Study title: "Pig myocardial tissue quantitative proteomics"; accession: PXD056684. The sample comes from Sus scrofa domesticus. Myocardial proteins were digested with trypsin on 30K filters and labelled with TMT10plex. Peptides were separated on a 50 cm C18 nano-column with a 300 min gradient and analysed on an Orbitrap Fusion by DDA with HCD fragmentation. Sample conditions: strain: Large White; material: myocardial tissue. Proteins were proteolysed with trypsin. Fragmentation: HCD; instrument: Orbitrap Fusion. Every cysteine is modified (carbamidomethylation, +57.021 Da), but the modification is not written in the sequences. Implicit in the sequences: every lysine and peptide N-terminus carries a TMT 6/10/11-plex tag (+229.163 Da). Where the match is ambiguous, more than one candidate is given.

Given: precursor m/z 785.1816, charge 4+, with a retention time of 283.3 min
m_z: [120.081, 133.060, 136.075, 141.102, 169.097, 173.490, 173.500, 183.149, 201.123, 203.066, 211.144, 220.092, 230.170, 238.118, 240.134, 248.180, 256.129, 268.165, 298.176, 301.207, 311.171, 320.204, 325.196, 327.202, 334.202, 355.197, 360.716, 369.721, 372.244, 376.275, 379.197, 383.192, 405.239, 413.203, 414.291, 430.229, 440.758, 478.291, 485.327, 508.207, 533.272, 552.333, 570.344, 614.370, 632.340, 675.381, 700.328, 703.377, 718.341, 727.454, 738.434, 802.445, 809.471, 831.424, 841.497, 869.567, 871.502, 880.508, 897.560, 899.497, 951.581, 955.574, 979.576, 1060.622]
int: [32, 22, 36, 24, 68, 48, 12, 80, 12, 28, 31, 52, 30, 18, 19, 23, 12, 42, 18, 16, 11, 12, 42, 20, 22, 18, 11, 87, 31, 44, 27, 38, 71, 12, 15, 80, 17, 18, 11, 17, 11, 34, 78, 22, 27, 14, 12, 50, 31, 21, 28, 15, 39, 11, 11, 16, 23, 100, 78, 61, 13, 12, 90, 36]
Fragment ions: 133.060 [y1] | 220.092 [y2] | 430.229 [y4] | 301.207 [b1] | 372.244 [b2] | 570.344 [b4] | 738.434 [b6] | 809.471 [b7] | 880.508 [b8] | 979.576 [b9] | 203.066 [y2-NH3] | 413.203 [y4-NH3] | 552.333 [b4-H2O] | 951.581 [a9] | 238.118 [internal-PTG-H2O] | 240.134 [internal-PAA] | 256.129 [internal-PTG] | 268.165 [internal-AVP] | 298.176 [internal-VPT] | 311.171 [internal-PAAA] | 355.197 [internal-VPTG] | 379.197 [internal-PPPS] | 533.272 [internal-PPPSPG] | 120.081 [immonium F] | 230.170 [whole tag]
Match: AAPTPAAAVPPPSPGVAPVPTGVFTDIPISN 0.90
Chemical formula: C142[13C]4H230N33[15N]O42 | Theoretical neutral mass: 3136.7011 Da | Precursor mass error: -1.2 ppm | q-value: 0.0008 | Observed mass: 3136.697 Da